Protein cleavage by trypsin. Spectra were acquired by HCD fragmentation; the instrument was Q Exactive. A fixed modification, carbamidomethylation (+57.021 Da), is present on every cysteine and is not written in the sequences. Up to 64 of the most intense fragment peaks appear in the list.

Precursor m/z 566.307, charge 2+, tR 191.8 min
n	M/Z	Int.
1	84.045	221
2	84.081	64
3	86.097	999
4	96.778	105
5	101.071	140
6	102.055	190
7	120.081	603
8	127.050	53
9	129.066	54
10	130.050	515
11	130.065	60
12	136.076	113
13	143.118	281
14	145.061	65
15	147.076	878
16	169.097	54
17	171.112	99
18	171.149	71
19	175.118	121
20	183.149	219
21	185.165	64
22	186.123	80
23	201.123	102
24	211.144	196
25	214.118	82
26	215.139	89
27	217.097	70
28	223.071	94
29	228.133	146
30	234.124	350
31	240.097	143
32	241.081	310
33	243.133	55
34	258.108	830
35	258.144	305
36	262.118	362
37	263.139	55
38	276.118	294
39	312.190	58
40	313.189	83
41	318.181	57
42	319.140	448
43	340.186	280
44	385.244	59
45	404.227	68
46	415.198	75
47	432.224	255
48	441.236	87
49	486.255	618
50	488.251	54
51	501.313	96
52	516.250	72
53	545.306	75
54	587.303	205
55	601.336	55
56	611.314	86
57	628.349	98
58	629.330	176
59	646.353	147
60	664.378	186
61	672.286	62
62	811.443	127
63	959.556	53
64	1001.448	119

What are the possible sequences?
NFGLLTPIEQ
Reliability: 0.99

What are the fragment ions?
84.045 Imm-E-H2O | 86.097 Imm-L/I | 101.071 Imm-Q | 102.055 Imm-E | 120.081 Imm-F | 129.066 y1-H2O | 130.050 y1-NH3 | 143.118 internal-GL-CO | 147.076 y1 | 171.112 internal-GL | 183.149 internal-PI-CO | 211.144 internal-PI | 215.139 internal-LT | 234.124 a2 | 243.133 internal-IE | 258.108 y2-H2O | 262.118 b2 | 276.118 y2 | 312.190 internal-LTP | 318.181 internal-FGL | 319.140 b3 | 340.186 internal-PIE | 385.244 internal-GLLT | 404.227 a4 | 415.198 b4-NH3 | 432.224 b4 | 441.236 internal-TPIE | 486.255 y4 | 545.306 b5 | 587.303 y5 | 628.349 b6-H2O | 629.330 b6-NH3 | 646.353 b6

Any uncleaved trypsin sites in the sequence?
No, none.

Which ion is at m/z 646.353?
m/z 646.353 is identified as b6, representing the first 6 residues (NFGLLT), charge 1+.

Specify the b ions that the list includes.
b2, b3, b4, b5 and b6.